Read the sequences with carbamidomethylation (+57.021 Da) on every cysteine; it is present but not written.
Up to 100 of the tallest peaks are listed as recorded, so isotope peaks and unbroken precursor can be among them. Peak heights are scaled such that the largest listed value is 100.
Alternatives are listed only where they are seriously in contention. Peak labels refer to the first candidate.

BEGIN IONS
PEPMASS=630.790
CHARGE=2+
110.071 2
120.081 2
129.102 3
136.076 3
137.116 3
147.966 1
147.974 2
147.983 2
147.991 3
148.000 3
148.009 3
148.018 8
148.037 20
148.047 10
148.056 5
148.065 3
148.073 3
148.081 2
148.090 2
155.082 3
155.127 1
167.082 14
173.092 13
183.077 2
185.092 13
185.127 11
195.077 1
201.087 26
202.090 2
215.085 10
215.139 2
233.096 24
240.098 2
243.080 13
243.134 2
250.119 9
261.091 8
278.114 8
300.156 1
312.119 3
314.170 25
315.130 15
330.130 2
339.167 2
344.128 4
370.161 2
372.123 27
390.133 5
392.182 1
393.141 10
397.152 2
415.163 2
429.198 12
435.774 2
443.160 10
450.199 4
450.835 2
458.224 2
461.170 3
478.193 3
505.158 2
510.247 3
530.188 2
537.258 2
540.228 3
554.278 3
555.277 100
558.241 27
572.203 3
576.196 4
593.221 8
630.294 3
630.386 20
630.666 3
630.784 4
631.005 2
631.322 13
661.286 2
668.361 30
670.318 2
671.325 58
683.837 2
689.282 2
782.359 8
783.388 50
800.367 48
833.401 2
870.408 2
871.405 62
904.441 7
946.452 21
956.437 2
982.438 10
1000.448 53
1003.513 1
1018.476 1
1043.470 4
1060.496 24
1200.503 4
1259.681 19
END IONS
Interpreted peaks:
185.127: y1 +R[Label:13C(6)15N(4)]
300.156: y2 +D
458.224: y4 +SA
555.277: y5 +P
668.361: y6 +I
783.388: y7 +D
946.452: y8 +Y
1060.496: y9 +N
201.087: b2 +AE
315.130: b3 +N
478.193: b4 +Y
593.221: b5 +D
1043.470: y9-NH3
183.077: b2-H2O
461.170: b4-NH3
576.196: b5-NH3
689.282: b6-NH3
173.092: a2
450.199: a4
392.182: int. YDI
393.141: int. NYD
136.076: Y immonium
202.090: b2 13C
Proposed peptide: AENYDIPSADR[Label:13C(6)15N(4)] [confident]
Calculated monoisotopic mass: 1259.5658 Da; Intensity explained: 34%; Protein: Ubiquitin-like modifier-activating enzyme 1 (UBA1, P22314); Residues: 870-880; Organism: Homo sapiens; Precursor neutral mass: 1259.565 Da

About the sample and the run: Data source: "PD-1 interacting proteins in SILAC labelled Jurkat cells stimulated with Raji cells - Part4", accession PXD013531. Origin (species): Homo sapiens. Recorded for this sample: strain: Jurkat T cells with heavy-labelled Raji B cells; material: PD-1-OST affinity-purified complexes from cell lysate; extract: Strep-Tactin affinity purification. The sample was digested using trypsin. Acquired on Orbitrap Fusion Lumos. Fragment m/z values are singly charged equivalents where a charge could be assigned, and as recorded otherwise.